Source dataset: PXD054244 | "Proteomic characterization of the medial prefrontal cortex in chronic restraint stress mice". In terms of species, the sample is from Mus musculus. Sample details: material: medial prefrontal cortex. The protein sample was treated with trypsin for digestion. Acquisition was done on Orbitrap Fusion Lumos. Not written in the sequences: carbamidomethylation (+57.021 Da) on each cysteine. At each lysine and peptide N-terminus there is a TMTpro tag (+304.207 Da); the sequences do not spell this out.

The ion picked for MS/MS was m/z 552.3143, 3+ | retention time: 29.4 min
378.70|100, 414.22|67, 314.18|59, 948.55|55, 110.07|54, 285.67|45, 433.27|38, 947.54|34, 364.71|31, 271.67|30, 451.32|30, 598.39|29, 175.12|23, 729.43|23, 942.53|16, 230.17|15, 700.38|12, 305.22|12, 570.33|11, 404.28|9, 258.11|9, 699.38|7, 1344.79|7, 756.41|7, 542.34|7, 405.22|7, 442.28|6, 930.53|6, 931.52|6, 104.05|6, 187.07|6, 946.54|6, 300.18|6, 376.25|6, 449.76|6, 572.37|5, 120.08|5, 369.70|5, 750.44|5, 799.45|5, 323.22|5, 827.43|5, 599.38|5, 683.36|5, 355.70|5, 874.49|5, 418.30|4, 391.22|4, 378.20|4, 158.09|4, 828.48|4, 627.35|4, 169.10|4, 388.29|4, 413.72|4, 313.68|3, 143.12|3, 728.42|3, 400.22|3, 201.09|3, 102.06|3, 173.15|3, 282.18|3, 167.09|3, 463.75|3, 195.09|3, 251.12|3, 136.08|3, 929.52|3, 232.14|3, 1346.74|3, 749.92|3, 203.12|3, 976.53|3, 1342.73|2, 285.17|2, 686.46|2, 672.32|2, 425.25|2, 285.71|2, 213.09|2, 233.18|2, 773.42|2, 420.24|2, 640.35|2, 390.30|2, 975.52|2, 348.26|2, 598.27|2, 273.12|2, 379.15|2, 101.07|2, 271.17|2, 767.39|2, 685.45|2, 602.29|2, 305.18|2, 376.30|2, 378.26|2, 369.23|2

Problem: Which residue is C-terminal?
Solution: Lysine (K)

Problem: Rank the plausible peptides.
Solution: AGHGEAVMFK - almost certain

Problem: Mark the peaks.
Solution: E immonium = 102.06, M immonium = 104.05, H immonium = 110.07, F immonium = 120.08, int GH-CO = 167.09, int GE = 187.07, int GH = 195.09, int EA = 201.09, int GEA = 258.11, b3(2+) = 285.67, b4-H2O(2+) = 305.18, cleaved tag = 305.22, b4(2+) = 314.18, a1 = 348.26, b5-H2O(2+) = 369.70, b1 = 376.25, b5(2+) = 378.70, b6-H2O(2+) = 405.22, b6(2+) = 414.22, b2 = 433.27, y1 = 451.32, b7(2+) = 463.75, a3 = 542.34, b3 = 570.33, y2 = 598.39, b4 = 627.35, y9(2+) = 640.35, y3 = 729.43, b5 = 756.41, b6 = 827.43

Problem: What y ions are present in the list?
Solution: y1, y2, y3 and y9.

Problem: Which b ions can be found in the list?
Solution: b1, b2, b3, b4, b5, b6 and b7.

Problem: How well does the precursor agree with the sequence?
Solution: Calculation gives m/z 552.3125, hence an error of +3.2 ppm.